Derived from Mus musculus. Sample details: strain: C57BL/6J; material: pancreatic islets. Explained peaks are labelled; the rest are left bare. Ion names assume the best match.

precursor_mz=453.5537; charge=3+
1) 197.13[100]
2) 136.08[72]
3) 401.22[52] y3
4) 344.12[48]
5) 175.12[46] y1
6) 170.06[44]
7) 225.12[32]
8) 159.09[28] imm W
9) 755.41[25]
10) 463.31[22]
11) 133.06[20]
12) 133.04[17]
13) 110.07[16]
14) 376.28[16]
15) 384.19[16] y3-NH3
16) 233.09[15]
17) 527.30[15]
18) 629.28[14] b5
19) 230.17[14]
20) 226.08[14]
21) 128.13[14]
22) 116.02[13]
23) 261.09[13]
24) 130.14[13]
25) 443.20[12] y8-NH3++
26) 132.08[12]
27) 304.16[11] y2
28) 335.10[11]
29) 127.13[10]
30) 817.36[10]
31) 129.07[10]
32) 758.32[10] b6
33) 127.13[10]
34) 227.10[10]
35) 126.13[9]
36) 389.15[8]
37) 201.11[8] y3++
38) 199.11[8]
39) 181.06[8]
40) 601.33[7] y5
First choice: WNRGN[Deamidated]ESLPER
Probability: 0.75
Other possibilities: WN[Deamidated]RGNESLPER, 0.25
The fragments leave the site open.
Protein: Cell adhesion molecule 4 (Cadm4, Q8R464)
Organism: Mus musculus